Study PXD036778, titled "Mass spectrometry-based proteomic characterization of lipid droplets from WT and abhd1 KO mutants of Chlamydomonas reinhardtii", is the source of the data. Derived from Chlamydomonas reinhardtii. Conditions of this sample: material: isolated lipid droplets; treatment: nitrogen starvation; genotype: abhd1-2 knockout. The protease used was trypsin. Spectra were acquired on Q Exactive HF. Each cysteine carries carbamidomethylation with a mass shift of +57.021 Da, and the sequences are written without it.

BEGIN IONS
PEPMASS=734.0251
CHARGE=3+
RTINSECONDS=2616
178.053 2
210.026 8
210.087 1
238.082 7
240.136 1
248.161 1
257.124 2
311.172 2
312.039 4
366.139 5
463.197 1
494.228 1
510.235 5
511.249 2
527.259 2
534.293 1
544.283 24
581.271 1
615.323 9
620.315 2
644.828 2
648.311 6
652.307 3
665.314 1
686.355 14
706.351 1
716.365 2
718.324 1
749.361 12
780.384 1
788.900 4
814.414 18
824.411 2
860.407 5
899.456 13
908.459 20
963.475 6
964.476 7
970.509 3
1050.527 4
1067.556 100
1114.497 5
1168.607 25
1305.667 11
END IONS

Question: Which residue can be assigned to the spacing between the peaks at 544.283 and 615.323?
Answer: Observed difference: 71.040. Matching residue: alanine (A). Residue mass: 71.037.

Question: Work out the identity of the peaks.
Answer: 1067.556 = y11; 1168.607 = y12; 544.283 = y5; 908.459 = y19^2+; 814.414 = y8; 686.355 = y7; 899.456 = y19-H2O^2+; 749.361 = b8-NH3; 1305.667 = y13; 615.323 = y6; 963.475 = y20-H2O^2+; 788.900 = y16^2+; 1050.527 = y11-NH3; 970.509 = y10; 511.249 = int(PAAAAE); 257.124 = b2; 527.259 = y5-NH3; 644.828 = y13-NH3^2+; 824.411 = y17^2+; 311.172 = int(PAAA); 780.384 = y16-NH3^2+; 240.136 = int(PAA); 534.293 = y11^2+

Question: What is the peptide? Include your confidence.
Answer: {"QQQPAAAAEHTPGVQAAPTGNR": 0.90}

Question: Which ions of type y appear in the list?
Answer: y5, y6, y7, y8, y10, y11, y12, y13, y16, y17 and y19.

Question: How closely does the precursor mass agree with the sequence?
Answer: A theoretical m/z of 734.0333 puts the error at -11.2 ppm.

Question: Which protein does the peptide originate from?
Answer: Uncharacterized protein (CHLRE_06g278102v5, A0A2K3DNW4), residues 171 to 192.

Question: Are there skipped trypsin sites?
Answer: Count: 0.